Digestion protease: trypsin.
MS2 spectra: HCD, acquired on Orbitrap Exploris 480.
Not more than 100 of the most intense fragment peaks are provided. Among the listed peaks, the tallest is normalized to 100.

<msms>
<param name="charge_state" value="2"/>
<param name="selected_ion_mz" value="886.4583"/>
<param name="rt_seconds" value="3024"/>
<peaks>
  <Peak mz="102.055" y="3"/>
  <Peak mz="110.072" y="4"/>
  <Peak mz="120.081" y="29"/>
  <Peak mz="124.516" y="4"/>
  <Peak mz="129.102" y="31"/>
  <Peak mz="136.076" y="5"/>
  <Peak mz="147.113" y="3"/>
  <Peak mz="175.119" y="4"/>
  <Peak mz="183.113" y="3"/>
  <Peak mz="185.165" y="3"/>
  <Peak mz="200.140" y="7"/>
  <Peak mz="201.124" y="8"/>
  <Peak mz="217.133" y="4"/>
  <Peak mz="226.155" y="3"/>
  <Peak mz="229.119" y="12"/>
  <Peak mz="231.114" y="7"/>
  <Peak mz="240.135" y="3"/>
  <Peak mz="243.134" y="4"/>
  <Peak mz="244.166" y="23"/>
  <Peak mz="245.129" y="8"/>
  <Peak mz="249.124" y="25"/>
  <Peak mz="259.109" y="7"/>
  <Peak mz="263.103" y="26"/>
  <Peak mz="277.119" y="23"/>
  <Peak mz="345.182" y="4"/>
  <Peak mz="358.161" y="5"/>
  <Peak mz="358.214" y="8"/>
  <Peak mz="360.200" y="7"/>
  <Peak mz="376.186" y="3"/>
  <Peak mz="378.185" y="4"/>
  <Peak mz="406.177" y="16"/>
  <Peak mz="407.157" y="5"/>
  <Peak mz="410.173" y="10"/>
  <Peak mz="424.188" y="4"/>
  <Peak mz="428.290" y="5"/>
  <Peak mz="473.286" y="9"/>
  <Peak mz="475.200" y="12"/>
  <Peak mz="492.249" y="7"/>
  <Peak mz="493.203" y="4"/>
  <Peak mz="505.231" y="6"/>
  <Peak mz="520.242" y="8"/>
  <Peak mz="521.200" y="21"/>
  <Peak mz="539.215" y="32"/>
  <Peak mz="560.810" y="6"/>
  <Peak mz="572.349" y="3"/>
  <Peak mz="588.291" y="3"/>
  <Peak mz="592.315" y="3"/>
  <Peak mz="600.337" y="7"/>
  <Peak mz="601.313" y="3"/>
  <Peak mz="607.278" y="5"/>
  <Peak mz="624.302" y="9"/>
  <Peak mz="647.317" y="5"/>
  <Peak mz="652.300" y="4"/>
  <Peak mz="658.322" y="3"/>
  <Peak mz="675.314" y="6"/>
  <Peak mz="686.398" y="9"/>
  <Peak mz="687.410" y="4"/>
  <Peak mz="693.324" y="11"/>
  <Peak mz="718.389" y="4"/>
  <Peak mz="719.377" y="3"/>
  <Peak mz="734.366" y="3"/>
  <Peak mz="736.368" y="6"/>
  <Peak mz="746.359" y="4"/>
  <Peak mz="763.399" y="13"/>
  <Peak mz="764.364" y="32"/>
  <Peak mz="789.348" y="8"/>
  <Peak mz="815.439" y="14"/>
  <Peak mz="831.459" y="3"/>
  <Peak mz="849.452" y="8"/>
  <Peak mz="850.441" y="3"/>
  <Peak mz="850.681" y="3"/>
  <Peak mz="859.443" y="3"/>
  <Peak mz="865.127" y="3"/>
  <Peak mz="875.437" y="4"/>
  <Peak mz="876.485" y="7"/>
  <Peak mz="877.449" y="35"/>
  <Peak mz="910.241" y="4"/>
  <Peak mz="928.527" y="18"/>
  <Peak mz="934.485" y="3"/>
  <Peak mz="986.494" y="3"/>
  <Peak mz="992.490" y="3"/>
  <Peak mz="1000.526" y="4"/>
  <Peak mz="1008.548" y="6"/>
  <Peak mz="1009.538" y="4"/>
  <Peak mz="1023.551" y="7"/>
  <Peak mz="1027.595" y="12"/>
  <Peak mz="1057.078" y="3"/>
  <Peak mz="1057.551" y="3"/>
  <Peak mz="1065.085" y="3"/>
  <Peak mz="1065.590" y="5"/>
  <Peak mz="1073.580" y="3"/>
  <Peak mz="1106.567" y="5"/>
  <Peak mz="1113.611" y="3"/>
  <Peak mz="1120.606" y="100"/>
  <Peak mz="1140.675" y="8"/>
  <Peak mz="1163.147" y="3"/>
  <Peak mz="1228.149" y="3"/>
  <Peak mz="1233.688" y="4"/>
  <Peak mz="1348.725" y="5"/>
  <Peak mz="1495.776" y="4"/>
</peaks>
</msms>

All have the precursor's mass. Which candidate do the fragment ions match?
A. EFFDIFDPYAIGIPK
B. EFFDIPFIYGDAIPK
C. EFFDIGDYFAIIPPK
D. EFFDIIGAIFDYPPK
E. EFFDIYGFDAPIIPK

Choice B, EFFDIPFIYGDAIPK.

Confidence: 99%
Assigned peaks: 102.055 -> a1; 120.081 -> immonium F; 129.102 -> y1-H2O; 136.076 -> immonium Y; 147.113 -> y1; 201.124 -> internal DI-CO; 217.133 -> internal PF-CO; 226.155 -> y2-H2O; 229.119 -> internal DI; 244.166 -> y2; 245.129 -> internal PF; 249.124 -> a2; 259.109 -> b2-H2O; 263.103 -> internal FD; 277.119 -> b2; 358.214 -> internal IPF; 376.186 -> internal FDI; 406.177 -> b3-H2O; 407.157 -> internal YGDA; 410.173 -> internal FFD; 424.188 -> b3; 428.290 -> y4; 521.200 -> b4-H2O; 539.215 -> b4; 560.810 -> y10²⁺; 600.337 -> y6; 624.302 -> a5; 652.300 -> b5; 693.324 -> internal PFIYGD; 763.399 -> y7; 876.485 -> y8; 877.449 -> parent-H2O²⁺; 1023.551 -> y9; 1120.606 -> y10; 1233.688 -> y11; 1348.725 -> y12; 1495.776 -> y13